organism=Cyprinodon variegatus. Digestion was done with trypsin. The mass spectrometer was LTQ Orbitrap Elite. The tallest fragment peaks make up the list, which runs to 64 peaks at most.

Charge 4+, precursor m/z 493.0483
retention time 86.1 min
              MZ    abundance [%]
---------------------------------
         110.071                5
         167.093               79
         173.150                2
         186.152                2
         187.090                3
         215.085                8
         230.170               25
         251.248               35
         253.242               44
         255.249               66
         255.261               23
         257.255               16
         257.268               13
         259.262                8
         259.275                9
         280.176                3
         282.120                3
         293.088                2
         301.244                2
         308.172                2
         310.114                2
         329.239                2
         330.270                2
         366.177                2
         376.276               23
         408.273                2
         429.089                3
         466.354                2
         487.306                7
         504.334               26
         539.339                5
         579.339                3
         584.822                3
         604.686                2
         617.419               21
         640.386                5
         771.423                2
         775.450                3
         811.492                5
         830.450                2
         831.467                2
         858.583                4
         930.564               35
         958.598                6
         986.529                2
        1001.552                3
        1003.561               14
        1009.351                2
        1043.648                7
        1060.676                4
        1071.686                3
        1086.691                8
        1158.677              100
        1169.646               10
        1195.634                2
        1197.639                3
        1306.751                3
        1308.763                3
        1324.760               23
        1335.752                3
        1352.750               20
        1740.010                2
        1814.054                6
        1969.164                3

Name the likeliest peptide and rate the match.
  (tmt)-VK(tmt)EDLDH(cam)LQK(tmt): 90%

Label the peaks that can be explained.
110.071 imm. H
230.170 cleaved tag
301.244 a1
329.239 b1
376.276 y1
408.273 b3++
487.306 y2-NH3
504.334 y2
617.419 y3
811.492 y4
930.564 b4
1043.648 b5
1158.677 b6
1324.760 a7
1352.750 b7
1969.164 precursor

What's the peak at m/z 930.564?
The peak at m/z 930.564 comes from b4, that is, the first 4 residues (VKED), charge 1+.

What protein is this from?
4-hydroxyphenylpyruvate dioxygenase (A0A3Q2E635), residues 311 to 320 (other genes whose proteins hold it: 1).